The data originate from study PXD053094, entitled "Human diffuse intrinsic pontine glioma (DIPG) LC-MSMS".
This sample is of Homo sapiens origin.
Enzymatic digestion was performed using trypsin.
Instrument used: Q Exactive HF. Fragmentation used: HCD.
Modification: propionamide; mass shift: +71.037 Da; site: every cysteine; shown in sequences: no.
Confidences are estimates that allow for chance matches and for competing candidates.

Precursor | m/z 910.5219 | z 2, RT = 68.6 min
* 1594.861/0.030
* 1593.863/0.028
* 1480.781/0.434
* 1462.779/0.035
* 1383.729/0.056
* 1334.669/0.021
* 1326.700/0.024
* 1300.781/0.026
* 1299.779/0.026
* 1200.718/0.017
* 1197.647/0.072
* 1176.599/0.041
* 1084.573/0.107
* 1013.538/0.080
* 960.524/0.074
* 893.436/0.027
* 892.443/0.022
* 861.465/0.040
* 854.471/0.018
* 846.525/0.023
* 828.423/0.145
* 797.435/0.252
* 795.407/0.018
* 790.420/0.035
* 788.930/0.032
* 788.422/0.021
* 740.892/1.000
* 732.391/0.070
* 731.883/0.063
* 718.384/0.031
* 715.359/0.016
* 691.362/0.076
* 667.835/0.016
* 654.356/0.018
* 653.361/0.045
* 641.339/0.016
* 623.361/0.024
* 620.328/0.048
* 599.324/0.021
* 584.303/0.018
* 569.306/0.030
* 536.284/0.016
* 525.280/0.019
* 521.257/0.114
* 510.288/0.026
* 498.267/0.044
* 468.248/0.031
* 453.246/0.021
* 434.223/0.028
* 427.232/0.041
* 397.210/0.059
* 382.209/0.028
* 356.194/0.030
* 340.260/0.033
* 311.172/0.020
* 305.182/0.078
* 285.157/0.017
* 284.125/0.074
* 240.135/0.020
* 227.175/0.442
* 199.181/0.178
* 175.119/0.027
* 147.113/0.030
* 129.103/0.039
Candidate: not identified
Measured neutral mass: 1819.029 Da